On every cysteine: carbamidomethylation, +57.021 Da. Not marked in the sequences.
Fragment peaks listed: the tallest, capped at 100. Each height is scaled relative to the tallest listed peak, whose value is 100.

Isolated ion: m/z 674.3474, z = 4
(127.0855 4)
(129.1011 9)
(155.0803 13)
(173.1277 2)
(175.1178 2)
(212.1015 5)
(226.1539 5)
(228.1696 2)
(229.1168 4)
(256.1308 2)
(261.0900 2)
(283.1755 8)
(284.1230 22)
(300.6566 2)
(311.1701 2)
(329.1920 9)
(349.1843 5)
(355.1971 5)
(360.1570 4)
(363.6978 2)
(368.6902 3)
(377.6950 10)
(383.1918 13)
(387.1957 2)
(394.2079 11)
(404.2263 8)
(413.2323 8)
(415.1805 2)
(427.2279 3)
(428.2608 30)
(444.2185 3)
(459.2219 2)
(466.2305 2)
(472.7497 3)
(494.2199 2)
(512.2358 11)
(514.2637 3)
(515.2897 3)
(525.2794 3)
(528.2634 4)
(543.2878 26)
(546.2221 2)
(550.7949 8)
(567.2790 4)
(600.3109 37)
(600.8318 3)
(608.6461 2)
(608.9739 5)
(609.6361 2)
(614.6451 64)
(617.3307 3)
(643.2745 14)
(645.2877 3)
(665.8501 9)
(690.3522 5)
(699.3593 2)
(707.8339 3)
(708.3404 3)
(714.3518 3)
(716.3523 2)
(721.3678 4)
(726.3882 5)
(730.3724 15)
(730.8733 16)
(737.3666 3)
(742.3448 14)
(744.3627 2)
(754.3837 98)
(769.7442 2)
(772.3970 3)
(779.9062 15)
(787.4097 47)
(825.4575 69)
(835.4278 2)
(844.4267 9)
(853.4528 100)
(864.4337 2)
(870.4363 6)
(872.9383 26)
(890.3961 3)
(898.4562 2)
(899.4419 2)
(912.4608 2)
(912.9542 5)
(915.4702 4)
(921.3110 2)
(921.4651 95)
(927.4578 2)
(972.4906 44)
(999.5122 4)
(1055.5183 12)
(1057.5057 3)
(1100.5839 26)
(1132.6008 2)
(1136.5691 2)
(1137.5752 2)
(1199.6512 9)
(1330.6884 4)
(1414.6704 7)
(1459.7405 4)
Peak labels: GP-CO internal 127.0855; GP internal 155.0803; y1 175.1178; GPG internal 212.1015; VK internal 228.1696; EV internal 229.1168; EM internal 261.0900; PGE internal 284.1230; b6^2+ 300.6566; GVGP internal 311.1701; y3 329.1920; b7^2+ 349.1843; VEM internal 360.1570; b8-H2O^2+ 368.6902; b8^2+ 377.6950; VPGE internal 383.1918; b3 387.1957; y7^2+ 394.2079; GEVE internal 415.1805; b9^2+ 427.2279; y4 428.2608; b4 444.2185; PFDV internal 459.2219; PGEVE internal 512.2358; a5 515.2897; b5-H2O 525.2794; b5 543.2878; y10^2+ 550.7949; b6 600.3109; y17^3+ 614.6451; PGEVEM internal 643.2745; y12^2+ 665.8501; y6 690.3522; y13-H2O^2+ 721.3678; a8 726.3882; y13^2+ 730.3724; y13^2+ 13C 730.8733; b8 754.3837; y14^2+ 779.9062; y7 787.4097; a9 825.4575; y15^2+ 844.4267; b9 853.4528; y16^2+ 872.9383; y17-H2O^2+ 912.4608; y17-NH3^2+ 912.9542; y8 915.4702; y17^2+ 921.4651; y9 972.4906; y19^2+ 999.5122; y10 1100.5839; b12 1136.5691; b12 13C 1137.5752; y11 1199.6512; y12 1330.6884; y13 1459.7405
Sequences that fit:
  RTEGVGPGVPGEVEMVKGQPFDVGPR [0.99]
PTMs: none; Molecular formula: C117H188N34O37S; Error: +0.4 ppm; Matched intensity: 85%; Organism: Homo sapiens

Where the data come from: Derived from Homo sapiens. The sample: strain: HAP1; material: cells; genotype: ADO knockout, transfected with JUNB-FLAG plasmid; health: chronic myelogenous leukemia derived cell line; treatment: non-targeting control siRNA; dose: 25 nM siRNA; medium: IMDM; extract: JUNB-FLAG immunoprecipitation (Flag-Trap), Arg-C digest. Spectra were acquired by HCD fragmentation; the instrument was Orbitrap Eclipse.